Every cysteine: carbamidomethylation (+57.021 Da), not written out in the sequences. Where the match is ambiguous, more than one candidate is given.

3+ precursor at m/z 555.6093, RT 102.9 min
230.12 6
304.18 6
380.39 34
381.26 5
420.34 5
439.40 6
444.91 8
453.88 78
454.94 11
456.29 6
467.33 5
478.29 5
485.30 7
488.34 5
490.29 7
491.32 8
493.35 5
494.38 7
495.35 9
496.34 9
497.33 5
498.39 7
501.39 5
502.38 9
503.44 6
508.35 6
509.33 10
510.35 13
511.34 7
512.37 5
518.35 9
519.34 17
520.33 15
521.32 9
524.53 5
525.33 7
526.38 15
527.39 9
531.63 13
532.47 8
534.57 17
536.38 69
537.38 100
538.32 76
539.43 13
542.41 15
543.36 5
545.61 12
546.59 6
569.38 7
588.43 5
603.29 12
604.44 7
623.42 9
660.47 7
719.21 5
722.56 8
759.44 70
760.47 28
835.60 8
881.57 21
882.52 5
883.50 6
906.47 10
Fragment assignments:
304.18  y2
759.44  y6
531.63  y9++
588.43  y10++
490.29  b4
603.29  b5
660.47  b6
380.39  b7++
502.38  b9++
444.91  b8-H2O++ or y7-H2O++
453.88  y7++ or b8++
906.47  y7 or b8
760.47  y6 isotope
Candidate peptides: {"TM(ox)LQIGVM(ox)PMLNER": "90%", "TM(ox)LQIGVMPM(ox)LNER": "5%"}
Too few site-determining ions to place the modification firmly.
Modifications: oxidation on M2 and oxidation on M8
Backbone bonds with an ion: 7 of 13
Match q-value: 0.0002
Neutral mass: 1663.806 Da
Order not fixed by the main ion series: T1-Q4, M10-N12, E13-R14

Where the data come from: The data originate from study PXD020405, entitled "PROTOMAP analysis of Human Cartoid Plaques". The biological material was derived from Homo sapiens. Recorded for this sample: material: carotid atherosclerotic plaque tissue; clinical group: carotid atherosclerosis; method: SDS-PAGE in-gel tryptic digest, label-free LC-MS/MS; fraction: gel band 7. Enzyme used for proteolysis: trypsin. The technique used to fragment the peptides was CID. Fragments were measured at unit resolution, so match them within 0.5 m/z.